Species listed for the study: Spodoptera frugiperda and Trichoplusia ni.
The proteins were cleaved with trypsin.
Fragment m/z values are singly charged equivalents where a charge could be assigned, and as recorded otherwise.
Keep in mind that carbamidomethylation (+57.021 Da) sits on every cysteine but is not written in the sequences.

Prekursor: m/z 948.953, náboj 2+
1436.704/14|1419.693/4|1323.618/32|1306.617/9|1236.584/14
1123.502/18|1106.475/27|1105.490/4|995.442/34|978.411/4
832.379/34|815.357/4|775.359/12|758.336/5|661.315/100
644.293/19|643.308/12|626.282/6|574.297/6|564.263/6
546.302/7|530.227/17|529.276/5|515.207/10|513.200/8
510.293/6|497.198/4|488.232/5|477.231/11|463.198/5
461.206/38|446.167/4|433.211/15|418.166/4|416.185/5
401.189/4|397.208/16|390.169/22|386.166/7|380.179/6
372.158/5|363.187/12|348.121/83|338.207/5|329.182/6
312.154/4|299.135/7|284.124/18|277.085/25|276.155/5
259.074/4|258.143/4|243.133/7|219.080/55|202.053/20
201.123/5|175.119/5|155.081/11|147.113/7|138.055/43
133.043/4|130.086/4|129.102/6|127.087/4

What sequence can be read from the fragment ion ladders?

The precursor has m/z 948.953 and charge 2+, which gives a neutral mass of 1895.891 Da.

y series | from C-terminus | start H2O + H+ (19.018):
y1 147.113: +128.095 = K
y2 276.155: +129.042 = E
y3 363.187: +87.032 = S
y4 477.231: +114.044 = N
y5 564.263: +87.032 = S
y7 775.359: +211.096 = maybe N + P; order not shown
y8 832.379: +57.020 = G
y9 995.442: +163.063 = Y
y10 1123.502: +128.060 = Q
y12 1323.618: +200.116 = maybe L/I + S, or T + V; order not shown
y13 1436.704: +113.086 = L/I
Gap from the last y ion to MH+: 460.19 = a gap of unknown composition

From a start of one proton (1.007), the b ions read from the N-terminal end:
b2 219.080: +218.073 = maybe A + M(+15.99), or M + S; order not shown
b3 348.121: +129.041 = E
b4 461.206: +113.085 = L/I
b ion 1236.584: +775.378 = a gap of unknown composition

b 1236.584 plus y 775.359 differs from the neutral mass plus two protons by 114.04 = N
b 1236.584 plus y 564.263 differs from the neutral mass plus two protons by 97.06 = P

Partial sequence: [218.073]ELL[200.116]QYGNPSNSEK. L = Leu or Ile.

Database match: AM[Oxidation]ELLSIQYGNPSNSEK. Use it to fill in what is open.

218.073 = AM[Oxidation] (calculated 218.073)
200.116 = SI (calculated 200.116)
The whole peptide comes to 1895.893 Da, against 1895.891 measured.

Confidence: 0.99
Labelled peaks: 129.10 -> y1-H2O; 130.09 -> y1-NH3; 147.11 -> y1; 155.08 -> b2-CH4SO; 201.12 -> int. LS; 219.08 -> b2; 243.13 -> int. EL; 258.14 -> y2-H2O; 259.07 -> int. M[Oxidation]E-H2O; 276.16 -> y2; 277.09 -> int. M[Oxidation]E; 284.12 -> b3-CH4SO; 299.14 -> int. NPS; 329.18 -> int. SIQ; 348.12 -> b3; 363.19 -> y3; 372.16 -> int. M[Oxidation]EL-H2O; 386.17 -> int. PSNS; 390.17 -> int. M[Oxidation]EL; 397.21 -> b4-CH4SO; 433.21 -> a4; 461.21 -> b4; 477.23 -> y4; 510.29 -> b5-CH4SO; 515.21 -> int. PSNSE; 564.26 -> y5; 643.31 -> b6-H2O; 644.29 -> y6-NH3; 758.34 -> y7-NH3; 775.36 -> y7; 815.36 -> y8-NH3; 832.38 -> y8; 978.41 -> y9-NH3; 995.44 -> y9; 1105.49 -> y10-H2O; 1106.48 -> y10-NH3; 1123.50 -> y10; 1236.58 -> b11; 1323.62 -> y12; 1436.70 -> y13